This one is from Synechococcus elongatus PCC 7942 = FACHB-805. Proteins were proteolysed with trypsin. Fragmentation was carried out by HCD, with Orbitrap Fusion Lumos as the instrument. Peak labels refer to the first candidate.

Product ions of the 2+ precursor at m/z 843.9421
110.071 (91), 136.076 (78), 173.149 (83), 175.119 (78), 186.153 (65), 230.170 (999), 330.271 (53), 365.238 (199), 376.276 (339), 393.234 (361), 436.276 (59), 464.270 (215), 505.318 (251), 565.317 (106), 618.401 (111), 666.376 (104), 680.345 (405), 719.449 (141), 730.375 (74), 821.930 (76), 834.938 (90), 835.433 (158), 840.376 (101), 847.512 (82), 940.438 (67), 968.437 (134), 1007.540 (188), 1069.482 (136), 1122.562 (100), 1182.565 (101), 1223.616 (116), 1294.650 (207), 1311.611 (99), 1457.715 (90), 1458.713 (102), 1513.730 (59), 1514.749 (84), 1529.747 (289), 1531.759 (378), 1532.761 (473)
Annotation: 376.276 y1 +K[TMT6plex]; 505.318 y2 +E; 618.401 y3 +I; 719.449 y4 +T; 847.512 y5 +Q; 1007.540 y6 +C[Carbamidomethyl]; 1122.562 y7 +D; 1223.616 y8 +T; 1294.650 y9 +A; 393.234 b1 +[TMT6plex]-Y; 464.270 b2 +A; 565.317 b3 +T; 680.345 b4 +D; 840.376 b5 +C[Carbamidomethyl]; 968.437 b6 +Q; 1069.482 b7 +T; 1182.565 b8 +I; 1311.611 b9 +E; 365.238 a1; 436.276 a2; 940.438 a6; 834.938 p-H2O++; 835.433 p-NH3++; 136.076 imm. Y; 230.170 intact tag
ID: [TMT6plex]-YATDC[Carbamidomethyl]QTIEK[TMT6plex] (99%)
Modifications: a TMT 6/10/11-plex tag on the N-terminus, carbamidomethylation on C5 and a TMT 6/10/11-plex tag on K10
Molecular formula: C67[13C]8H121N15[15N]2O24S
Mass error: -0.2 ppm
Intensity explained: 70%
Cleavages seen: 9 of 9
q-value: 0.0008
From protein: Aminotransferase (Synpcc7942_2545, Q31K44)
Cleavage: one end was not made by the enzyme